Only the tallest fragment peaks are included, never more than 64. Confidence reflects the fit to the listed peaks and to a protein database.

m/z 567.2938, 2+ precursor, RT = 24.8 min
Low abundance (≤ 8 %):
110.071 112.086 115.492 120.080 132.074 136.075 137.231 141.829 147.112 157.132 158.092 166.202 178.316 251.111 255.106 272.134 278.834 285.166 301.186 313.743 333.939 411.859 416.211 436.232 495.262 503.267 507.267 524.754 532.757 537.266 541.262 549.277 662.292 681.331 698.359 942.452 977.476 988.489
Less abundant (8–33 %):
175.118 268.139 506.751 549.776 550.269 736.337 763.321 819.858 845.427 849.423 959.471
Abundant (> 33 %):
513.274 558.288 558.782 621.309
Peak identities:
175.118  y1 +R
436.232  y3 +FN
507.267  y4 +A
621.309  y5 +N
736.337  y6 +D
849.423  y7 +I
503.267  y8++ +R
285.166  b2 +QR
513.274  b4 +ID
698.359  b6 +NA
845.427  b7 +F
959.471  b8 +N
158.092  y1-NH3
272.134  y2-NH3
416.211  y7-H2O++
988.489  y8-NH3
268.139  b2-NH3
495.262  b4-H2O
681.331  b6-NH3
942.452  b8-NH3
558.288  parent-H2O++
558.782  parent-NH3++
112.086  Imm-R-NH3
120.080  Imm-F
Proposed sequence: QRIDNAFNR - firm
Mods: none
Elemental formula: C47H76N18O15
Theoretical neutral mass: 1132.5738 Da
Share of listed intensity explained: 72%
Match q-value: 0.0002
Neutral mass: 1132.573 Da
Residues whose order the peaks leave open: none

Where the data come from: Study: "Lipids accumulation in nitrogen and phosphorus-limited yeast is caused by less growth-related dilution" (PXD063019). Organisms in this study: Yarrowia lipolytica and Rhodotorula toruloides. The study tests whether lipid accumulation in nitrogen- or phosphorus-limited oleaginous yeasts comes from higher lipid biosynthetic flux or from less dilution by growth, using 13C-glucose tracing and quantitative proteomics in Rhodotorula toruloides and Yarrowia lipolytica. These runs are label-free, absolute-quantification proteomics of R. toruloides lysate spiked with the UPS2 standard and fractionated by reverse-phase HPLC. Conditions of this sample: strain: IFO0880; material: cells; method: label-free data-dependent acquisition, Orbitrap Fusion Lumos. Digestion enzyme: trypsin. The experiment used HCD for fragmentation.